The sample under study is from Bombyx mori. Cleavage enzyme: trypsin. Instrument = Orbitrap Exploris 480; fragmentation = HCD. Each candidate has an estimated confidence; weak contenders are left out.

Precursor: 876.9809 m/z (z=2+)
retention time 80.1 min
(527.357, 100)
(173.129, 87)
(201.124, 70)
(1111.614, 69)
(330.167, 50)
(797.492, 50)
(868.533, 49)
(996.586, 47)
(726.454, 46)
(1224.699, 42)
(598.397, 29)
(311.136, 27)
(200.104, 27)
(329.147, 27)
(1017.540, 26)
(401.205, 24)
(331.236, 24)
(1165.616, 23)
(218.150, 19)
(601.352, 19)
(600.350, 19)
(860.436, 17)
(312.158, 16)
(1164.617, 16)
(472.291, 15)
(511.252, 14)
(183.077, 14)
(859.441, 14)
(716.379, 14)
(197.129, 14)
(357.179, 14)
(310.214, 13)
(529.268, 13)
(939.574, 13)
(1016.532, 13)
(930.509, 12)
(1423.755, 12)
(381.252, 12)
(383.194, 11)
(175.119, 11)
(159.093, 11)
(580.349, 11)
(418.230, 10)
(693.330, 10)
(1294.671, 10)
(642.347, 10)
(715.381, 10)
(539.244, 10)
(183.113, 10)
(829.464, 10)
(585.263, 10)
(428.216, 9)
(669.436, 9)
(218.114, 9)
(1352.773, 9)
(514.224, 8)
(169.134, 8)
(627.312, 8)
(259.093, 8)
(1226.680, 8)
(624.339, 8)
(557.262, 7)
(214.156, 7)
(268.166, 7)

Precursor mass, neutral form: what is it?
1751.947 Da, the result of (m/z minus 1.00728) times 2.

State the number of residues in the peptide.
Length: 19 residues.

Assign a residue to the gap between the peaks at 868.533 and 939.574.
With a residue mass of 71.037, alanine (A) matches the gap of 71.041.

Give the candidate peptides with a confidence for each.
1) TVEAQLDGAAAGAAPVLAK	99%

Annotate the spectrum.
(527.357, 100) [y5+]
(173.129, 87) [a2+]
(201.124, 70) [b2+]
(1111.614, 69) [y13+]
(330.167, 50) [b3+]
(797.492, 50) [y9+]
(868.533, 49) [y10+]
(996.586, 47) [y12+]
(726.454, 46) [y8+]
(1224.699, 42) [y14+]
(598.397, 29) [y6+]
(311.136, 27) [int(EAQ-H2O)]
(200.104, 27) [int(AQ)]
(329.147, 27) [int(EAQ)]
(1017.540, 26) [none]
(401.205, 24) [b4+]
(331.236, 24) [y3+]
(1165.616, 23) [none]
(218.150, 19) [y2+]
(601.352, 19) [none]
(600.350, 19) [none]
(860.436, 17) [none]
(312.158, 16) [b3-H2O+]
(1164.617, 16) [none]
(472.291, 15) [none]
(511.252, 14) [b5-H2O+]
(183.077, 14) [none]
(859.441, 14) [none]
(716.379, 14) [none]
(197.129, 14) [int(PV)]
(357.179, 14) [int(QLD)]
(310.214, 13) [int(PVL)]
(529.268, 13) [b5+]
(939.574, 13) [y11+]
(1016.532, 13) [none]
(930.509, 12) [none]
(1423.755, 12) [none]
(381.252, 12) [int(APVL)]
(383.194, 11) [b4-H2O+]
(175.119, 11) [none]
(159.093, 11) [none]
(580.349, 11) [none]
(418.230, 10) [none]
(693.330, 10) [none]
(1294.671, 10) [none]
(642.347, 10) [b6+]
(715.381, 10) [none]
(539.244, 10) [none]
(183.113, 10) [b2-H2O+]
(829.464, 10) [none]
(585.263, 10) [none]
(428.216, 9) [int(VEAQ)]
(669.436, 9) [y7+]
(218.114, 9) [none]
(1352.773, 9) [y15+]
(514.224, 8) [none]
(169.134, 8) [int(PV-CO)]
(627.312, 8) [none]
(259.093, 8) [none]
(1226.680, 8) [none]
(624.339, 8) [b6-H2O+]
(557.262, 7) [none]
(214.156, 7) [none]
(268.166, 7) [int(APV)]

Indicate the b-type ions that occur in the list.
b2, b3, b4, b5 and b6.